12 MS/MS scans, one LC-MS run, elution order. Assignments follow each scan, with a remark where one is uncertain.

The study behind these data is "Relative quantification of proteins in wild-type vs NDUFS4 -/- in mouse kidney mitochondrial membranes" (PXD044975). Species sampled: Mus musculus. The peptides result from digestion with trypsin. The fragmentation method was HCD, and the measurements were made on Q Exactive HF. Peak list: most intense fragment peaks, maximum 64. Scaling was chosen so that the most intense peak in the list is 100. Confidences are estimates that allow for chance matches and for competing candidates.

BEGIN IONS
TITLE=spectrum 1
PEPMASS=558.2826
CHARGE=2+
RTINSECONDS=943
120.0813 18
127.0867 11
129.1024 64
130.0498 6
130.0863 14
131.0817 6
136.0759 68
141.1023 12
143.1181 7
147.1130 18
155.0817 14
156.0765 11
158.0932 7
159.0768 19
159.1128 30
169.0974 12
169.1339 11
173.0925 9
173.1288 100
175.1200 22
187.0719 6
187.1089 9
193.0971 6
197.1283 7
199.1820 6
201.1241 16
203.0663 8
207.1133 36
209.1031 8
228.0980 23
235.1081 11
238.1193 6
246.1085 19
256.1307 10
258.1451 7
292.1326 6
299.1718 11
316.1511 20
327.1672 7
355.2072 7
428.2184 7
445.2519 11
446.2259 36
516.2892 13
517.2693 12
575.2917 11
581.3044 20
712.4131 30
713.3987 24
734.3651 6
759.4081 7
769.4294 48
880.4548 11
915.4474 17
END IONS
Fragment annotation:
- y1, 147.1130
- y4, 446.2259
- y9, 915.4474
- b2, 201.1241
- b3, 316.1511
- y1-H2O, 129.1024
- y1-NH3, 130.0863
- y4-H2O, 428.2184
- a2, 173.1288
- internal APS-H2O, 238.1193
- internal APS, 256.1307
Proposed sequence: TVDSPVAPSDK - 99%
Molecular formula: C47H78N12O19
Bonds covered: 4 of 10
Species: Mus musculus
Observed mass: 1114.551 Da
Residues whose order the peaks leave open: T1-V2, S4-A7, P8-D10

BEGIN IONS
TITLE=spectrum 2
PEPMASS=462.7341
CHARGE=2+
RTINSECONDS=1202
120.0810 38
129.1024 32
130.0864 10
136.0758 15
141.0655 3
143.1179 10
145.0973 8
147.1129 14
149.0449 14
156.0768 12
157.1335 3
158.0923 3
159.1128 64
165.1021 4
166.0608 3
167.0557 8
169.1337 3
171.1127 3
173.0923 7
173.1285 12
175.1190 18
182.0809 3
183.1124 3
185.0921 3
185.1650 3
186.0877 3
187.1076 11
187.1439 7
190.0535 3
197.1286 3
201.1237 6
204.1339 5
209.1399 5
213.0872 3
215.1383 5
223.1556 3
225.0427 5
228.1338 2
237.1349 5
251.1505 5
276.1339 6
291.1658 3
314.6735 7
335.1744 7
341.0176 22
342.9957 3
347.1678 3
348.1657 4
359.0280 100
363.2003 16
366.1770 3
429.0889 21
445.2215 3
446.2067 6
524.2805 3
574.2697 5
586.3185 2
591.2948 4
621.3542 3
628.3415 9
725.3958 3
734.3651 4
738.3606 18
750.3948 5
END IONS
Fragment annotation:
- y1, 147.1129
- y3, 335.1744
- y5, 591.2948
- y6, 738.3606
- b2, 187.1076
- y1-H2O, 129.1024
- y1-NH3, 130.0864
- y4-H2O, 445.2215
- y4-NH3, 446.2067
- y5-NH3, 574.2697
- a2, 159.1128
- F immonium, 120.0810
Proposed sequence: SVFQQGMK - 55%
Observed mass: 923.454 Da

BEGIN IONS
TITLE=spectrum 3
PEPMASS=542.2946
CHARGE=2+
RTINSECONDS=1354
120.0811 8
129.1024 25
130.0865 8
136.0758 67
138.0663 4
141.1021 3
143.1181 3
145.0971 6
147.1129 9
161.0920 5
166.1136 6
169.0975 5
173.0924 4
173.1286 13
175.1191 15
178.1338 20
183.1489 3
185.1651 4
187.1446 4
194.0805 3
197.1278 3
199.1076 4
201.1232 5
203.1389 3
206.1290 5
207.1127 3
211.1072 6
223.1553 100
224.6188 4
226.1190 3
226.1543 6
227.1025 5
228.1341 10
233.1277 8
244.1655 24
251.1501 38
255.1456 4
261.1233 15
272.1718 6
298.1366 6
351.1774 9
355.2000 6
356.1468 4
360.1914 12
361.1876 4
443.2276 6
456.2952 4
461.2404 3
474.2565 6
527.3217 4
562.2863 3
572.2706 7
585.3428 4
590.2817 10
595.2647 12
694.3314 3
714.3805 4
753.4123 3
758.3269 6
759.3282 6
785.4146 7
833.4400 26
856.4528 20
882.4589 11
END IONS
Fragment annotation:
- y1, 175.1191
- y2, 272.1718
- y4, 456.2952
- y5, 585.3428
- y6, 714.3805
- y7, 785.4146
- y8, 856.4528
- b2, 228.1341
- y2-NH3, 255.1456
- b2-NH3, 211.1072
Proposed sequence: VQAAEEALPR - 90%
Molecular formula: C46H78N14O16
Bonds covered: 7 of 9
Species: Mus musculus
Observed mass: 1082.575 Da
Residues whose order the peaks leave open: V1-Q2, A7-L8

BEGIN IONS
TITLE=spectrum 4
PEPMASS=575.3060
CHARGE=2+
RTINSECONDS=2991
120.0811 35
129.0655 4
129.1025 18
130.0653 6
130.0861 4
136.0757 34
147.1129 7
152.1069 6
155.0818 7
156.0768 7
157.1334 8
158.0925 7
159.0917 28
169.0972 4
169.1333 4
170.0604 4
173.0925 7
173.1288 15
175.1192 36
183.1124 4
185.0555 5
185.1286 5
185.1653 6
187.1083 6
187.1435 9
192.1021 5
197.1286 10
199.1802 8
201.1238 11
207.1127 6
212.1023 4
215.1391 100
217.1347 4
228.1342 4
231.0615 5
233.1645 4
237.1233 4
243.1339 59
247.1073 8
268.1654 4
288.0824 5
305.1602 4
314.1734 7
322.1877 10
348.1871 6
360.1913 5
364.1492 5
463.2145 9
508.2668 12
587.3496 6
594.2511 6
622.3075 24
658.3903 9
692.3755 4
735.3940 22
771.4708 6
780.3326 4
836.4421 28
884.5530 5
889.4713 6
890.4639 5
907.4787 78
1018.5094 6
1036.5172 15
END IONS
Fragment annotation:
- y1, 175.1192
- y2, 322.1877
- y3, 508.2668
- y4, 622.3075
- y5, 735.3940
- y6, 836.4421
- y7, 907.4787
- y8, 1036.5172
- b2, 243.1339
- b3, 314.1734
- y1-NH3, 158.0925
- y2-NH3, 305.1602
- y7-H2O, 889.4713
- y8-H2O, 1018.5094
- a2, 215.1391
- internal AT-H2O, 155.0818
- internal AT, 173.0925
- internal LN, 228.1342
- F immonium, 120.0811
- W immonium, 159.0917
Proposed sequence: LEATLNWFR - 99%
Molecular formula: C54H80N14O14
Bonds covered: 8 of 8
Species: Mus musculus
Observed mass: 1148.597 Da
Residues whose order the peaks leave open: none

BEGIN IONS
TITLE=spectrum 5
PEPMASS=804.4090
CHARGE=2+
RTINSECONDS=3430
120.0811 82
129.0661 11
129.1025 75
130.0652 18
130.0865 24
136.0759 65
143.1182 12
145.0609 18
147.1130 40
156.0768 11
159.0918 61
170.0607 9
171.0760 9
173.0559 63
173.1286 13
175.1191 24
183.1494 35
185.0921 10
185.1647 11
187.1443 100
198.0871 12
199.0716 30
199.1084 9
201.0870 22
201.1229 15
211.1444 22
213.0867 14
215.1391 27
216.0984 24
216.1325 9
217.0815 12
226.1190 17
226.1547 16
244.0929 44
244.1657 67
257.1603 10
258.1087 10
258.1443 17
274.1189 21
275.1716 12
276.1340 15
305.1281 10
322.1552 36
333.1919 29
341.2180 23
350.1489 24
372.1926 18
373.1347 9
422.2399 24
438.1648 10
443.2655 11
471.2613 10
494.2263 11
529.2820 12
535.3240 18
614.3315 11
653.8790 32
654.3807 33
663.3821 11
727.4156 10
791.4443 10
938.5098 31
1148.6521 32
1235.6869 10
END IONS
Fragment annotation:
- y1, 147.1130
- y2, 275.1716
- y3, 422.2399
- y4, 535.3240
- y5, 663.3821
- y6, 791.4443
- y7, 938.5098
- y9, 1148.6521
- y10, 1235.6869
- b2, 173.0559
- b3, 244.0929
- b4, 373.1347
- y1-H2O, 129.1025
- y1-NH3, 130.0865
- y2-H2O, 257.1603
- y2-NH3, 258.1443
- a2, 145.0609
- a3, 216.0984
- internal GAE, 258.1087
- internal PIFQQ, 614.3315
- internal PIFQQL, 727.4156
- F immonium, 120.0811
Proposed sequence: DGAESPIFQQLFQK - 99%
Molecular formula: C73H110N18O23
Bonds covered: 11 of 13
Species: Mus musculus
Observed mass: 1606.803 Da
Residues whose order the peaks leave open: D1-G2, P6-I7

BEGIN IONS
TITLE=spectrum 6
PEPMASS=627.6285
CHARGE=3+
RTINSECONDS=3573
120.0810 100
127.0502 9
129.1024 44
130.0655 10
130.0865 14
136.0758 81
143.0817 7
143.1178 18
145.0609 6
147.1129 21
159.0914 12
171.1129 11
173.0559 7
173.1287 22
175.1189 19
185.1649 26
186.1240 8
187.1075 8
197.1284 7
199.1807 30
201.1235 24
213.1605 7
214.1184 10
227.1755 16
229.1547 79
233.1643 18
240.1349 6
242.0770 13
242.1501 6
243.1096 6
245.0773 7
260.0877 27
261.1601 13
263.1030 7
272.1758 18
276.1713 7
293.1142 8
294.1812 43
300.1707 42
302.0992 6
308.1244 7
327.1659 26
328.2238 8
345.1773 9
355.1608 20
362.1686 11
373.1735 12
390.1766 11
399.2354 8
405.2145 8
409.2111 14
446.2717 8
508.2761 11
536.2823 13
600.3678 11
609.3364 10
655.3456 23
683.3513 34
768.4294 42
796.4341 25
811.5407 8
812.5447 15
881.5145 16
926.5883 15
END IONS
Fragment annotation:
- y1, 147.1129
- y2, 294.1812
- y4, 536.2823
- y5, 683.3513
- y6, 796.4341
- b2, 145.0609
- b3, 308.1244
- y1-H2O, 129.1024
- y1-NH3, 130.0865
- y2-H2O, 276.1713
- y3-NH3, 405.2145
- b2-H2O, 127.0502
- internal DEG, 302.0992
- internal FNQ, 390.1766
- F immonium, 120.0810
- Y immonium, 136.0758
Proposed sequence: SGYEFDEGSIIFNQFK - 90%
Molecular formula: C87H121N19O28
Bonds covered: 7 of 15
Species: Mus musculus
Observed mass: 1879.864 Da
Residues whose order the peaks leave open: S1-G2, E4-I10, N13-Q14

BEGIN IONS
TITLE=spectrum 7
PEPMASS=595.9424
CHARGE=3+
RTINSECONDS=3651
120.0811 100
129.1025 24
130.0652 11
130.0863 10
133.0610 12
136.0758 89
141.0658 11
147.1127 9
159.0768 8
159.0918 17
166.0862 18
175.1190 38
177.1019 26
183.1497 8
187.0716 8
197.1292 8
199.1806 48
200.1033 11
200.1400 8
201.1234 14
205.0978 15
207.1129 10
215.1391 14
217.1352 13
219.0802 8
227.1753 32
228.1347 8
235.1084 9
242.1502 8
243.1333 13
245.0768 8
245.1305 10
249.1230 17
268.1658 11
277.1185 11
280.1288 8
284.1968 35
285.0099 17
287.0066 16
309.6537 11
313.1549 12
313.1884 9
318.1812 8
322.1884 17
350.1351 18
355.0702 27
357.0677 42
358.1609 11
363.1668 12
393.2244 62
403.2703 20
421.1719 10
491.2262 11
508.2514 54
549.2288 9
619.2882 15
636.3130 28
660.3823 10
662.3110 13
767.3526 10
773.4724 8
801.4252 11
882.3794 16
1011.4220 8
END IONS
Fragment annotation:
- y1, 175.1190
- y2, 322.1884
- y3, 393.2244
- y4, 508.2514
- y5, 636.3130
- y6, 767.3526
- y7, 882.3794
- y8, 1011.4220
- b2, 187.0716
- b3, 350.1351
- b4, 421.1719
- b5, 549.2288
- b6, 662.3110
- y4-NH3, 491.2262
- a2, 159.0768
- internal LL-CO, 199.1806
- internal AQ, 200.1033
- internal YA-CO, 207.1129
- internal LE-CO, 215.1391
- internal LL, 227.1753
- internal YA, 235.1084
- internal QL, 242.1502
- internal LE, 243.1333
- internal ED, 245.0768
- internal AQL, 313.1884
- internal LED, 358.1609
- internal YAQ, 363.1668
- F immonium, 120.0811
- Y immonium, 136.0758
Proposed sequence: ADYAQLLEDMQN[Deamidated]AFR - 99%
Molecular formula: C77H116N20O27S
Bonds covered: 13 of 14
Species: Mus musculus
Observed mass: 1784.805 Da
Residues whose order the peaks leave open: A1-D2

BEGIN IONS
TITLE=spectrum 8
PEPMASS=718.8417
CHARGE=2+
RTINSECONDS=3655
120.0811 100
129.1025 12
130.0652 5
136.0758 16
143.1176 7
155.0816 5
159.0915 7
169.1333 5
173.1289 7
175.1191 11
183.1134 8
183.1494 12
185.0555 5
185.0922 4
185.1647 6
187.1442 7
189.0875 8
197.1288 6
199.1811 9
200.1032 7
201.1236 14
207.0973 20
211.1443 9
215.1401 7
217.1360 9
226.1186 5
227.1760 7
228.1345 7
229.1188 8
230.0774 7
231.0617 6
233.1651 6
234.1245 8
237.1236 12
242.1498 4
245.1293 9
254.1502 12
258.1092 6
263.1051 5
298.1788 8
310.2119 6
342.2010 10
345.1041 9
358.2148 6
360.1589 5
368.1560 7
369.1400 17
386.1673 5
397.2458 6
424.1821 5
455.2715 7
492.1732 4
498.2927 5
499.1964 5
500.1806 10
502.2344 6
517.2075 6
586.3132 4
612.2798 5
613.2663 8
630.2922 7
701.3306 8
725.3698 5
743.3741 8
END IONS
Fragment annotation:
- y2, 237.1236
- b2, 200.1032
- b4, 386.1673
- b5, 517.2075
- b6, 630.2922
- b7, 743.3741
- b4-H2O, 368.1560
- b4-NH3, 369.1400
- b5-H2O, 499.1964
- b5-NH3, 500.1806
- b6-H2O, 612.2798
- b6-NH3, 613.2663
- b7-H2O, 725.3698
- internal AAD, 258.1092
- internal LLD, 342.2010
- internal DDN, 345.1041
- internal MIL, 358.2148
- internal DMI, 360.1589
- internal DDNF, 492.1732
- F immonium, 120.0811
Proposed sequence: QAADMILLDDNFA - 99%
Molecular formula: C62H97N15O22S
Bonds covered: 6 of 12
Observed mass: 1435.669 Da
Residues whose order the peaks leave open: Q1-A2, A3-D4, L8-N11, F12-A13

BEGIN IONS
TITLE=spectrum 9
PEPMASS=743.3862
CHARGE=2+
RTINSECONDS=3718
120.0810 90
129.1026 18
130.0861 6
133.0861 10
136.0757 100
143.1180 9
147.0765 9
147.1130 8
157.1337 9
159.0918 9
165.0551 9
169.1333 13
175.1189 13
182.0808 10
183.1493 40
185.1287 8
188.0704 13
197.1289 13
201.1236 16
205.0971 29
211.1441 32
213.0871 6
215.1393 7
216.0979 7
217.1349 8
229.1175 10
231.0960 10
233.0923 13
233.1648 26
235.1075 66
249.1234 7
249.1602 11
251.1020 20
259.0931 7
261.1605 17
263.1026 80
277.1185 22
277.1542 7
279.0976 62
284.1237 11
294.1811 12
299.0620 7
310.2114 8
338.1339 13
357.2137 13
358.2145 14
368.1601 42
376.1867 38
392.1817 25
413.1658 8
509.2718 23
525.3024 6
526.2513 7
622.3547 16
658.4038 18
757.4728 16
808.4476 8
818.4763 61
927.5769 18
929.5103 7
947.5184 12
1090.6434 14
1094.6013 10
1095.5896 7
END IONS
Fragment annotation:
- y1, 147.1130
- y2, 294.1811
- y4, 509.2718
- y5, 622.3547
- y7, 818.4763
- y8, 947.5184
- b2, 279.0976
- b3, 392.1817
- y1-H2O, 129.1026
- y1-NH3, 130.0861
- y2-NH3, 277.1542
- y8-H2O, 929.5103
- a2, 251.1020
- internal PVL, 310.2114
- internal DLF, 376.1867
- internal PVLSQ, 525.3024
- F immonium, 120.0810
- Y immonium, 136.0757
Proposed sequence: YDLFEPVLSQFK - 99%
Molecular formula: C72H104N14O20
Bonds covered: 8 of 11
Species: Mus musculus
Observed mass: 1484.758 Da
Residues whose order the peaks leave open: Y1-D2, P6-V7, S9-Q10

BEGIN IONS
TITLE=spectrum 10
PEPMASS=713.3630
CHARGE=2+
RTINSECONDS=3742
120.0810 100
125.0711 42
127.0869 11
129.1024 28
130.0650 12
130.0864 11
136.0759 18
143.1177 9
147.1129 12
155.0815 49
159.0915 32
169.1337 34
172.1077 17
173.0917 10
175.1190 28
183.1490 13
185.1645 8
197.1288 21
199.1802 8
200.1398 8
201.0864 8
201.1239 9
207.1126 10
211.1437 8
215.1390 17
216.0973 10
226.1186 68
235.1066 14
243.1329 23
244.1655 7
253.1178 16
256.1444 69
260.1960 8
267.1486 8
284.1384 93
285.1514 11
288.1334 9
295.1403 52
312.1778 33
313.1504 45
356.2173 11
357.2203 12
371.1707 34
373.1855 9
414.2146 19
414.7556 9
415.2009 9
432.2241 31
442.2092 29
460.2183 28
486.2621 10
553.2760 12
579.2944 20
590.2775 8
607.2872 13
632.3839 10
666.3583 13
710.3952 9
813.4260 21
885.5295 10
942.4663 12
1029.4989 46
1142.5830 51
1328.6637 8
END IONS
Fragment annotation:
- y1, 175.1190
- y4, 553.2760
- y5, 666.3583
- y6, 813.4260
- y7, 942.4663
- y8, 1029.4989
- y9, 1142.5830
- y10, 1328.6637
- b2, 284.1384
- a2, 256.1444
- F immonium, 120.0810
- Y immonium, 136.0759
- W immonium, 159.0915
Proposed sequence: PWLSEFLSQYR - 99%
Molecular formula: C68H96N16O18
Bonds covered: 8 of 10
Species: Mus musculus
Observed mass: 1424.711 Da
Residues whose order the peaks leave open: S8-Y10

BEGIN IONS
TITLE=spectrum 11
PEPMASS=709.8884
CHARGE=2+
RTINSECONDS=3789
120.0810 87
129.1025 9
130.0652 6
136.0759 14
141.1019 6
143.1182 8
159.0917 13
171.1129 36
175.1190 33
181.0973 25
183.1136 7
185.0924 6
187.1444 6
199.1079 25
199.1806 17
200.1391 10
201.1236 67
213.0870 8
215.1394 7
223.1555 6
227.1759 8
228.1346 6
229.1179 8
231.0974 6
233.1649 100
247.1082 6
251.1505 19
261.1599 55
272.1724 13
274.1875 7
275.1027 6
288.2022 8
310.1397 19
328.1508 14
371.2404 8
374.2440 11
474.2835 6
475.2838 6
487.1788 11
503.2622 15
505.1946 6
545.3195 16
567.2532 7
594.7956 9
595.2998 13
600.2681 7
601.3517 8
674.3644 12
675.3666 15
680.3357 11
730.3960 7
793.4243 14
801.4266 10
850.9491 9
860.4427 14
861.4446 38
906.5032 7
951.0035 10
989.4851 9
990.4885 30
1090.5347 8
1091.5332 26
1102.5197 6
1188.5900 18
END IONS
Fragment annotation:
- y4, 503.2622
- b2, 261.1599
- b3, 374.2440
- a2, 233.1649
- F immonium, 120.0810
Proposed sequence: FILLDNTVHLFS - 40%
Observed mass: 1417.762 Da

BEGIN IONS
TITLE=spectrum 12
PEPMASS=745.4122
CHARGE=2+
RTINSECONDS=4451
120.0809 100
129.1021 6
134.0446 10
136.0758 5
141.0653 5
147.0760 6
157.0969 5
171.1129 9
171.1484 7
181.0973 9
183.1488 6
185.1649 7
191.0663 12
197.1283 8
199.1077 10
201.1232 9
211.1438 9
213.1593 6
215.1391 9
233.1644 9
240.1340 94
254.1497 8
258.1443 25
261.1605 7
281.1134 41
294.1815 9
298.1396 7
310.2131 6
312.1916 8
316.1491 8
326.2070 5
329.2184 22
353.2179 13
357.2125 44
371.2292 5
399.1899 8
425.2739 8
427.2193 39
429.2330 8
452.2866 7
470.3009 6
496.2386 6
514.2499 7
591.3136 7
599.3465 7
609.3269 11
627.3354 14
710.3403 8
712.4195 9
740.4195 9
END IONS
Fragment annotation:
- y1, 134.0446
- y2, 281.1134
- b3, 258.1443
- b4, 357.2125
- b5, 470.3009
- b2-H2O, 141.0653
- b3-H2O, 240.1340
- b5-H2O, 452.2866
- a4, 329.2184
- internal PT-CO, 171.1129
- internal PT-H2O, 181.0973
- internal IP-CO, 183.1488
- internal VI-CO, 185.1649
- internal TL-H2O, 197.1283
- internal PT, 199.1077
- internal TV, 201.1232
- internal IP, 211.1438
- internal VI, 213.1593
- internal TL, 215.1391
- internal LF-CO, 233.1644
- internal LF, 261.1605
- internal IPT-H2O, 294.1815
- internal LDS-H2O, 298.1396
- internal VIP, 310.2131
- internal IPT, 312.1916
- internal LDS, 316.1491
- internal IPTL, 425.2739
- internal PTLD, 427.2193
- internal LDSL, 429.2330
- internal PTLDS, 514.2499
- internal PTLDSL, 627.3354
- F immonium, 120.0809
Proposed sequence: GTVVIPTLDSLLFD - 70%
Observed mass: 1488.810 Da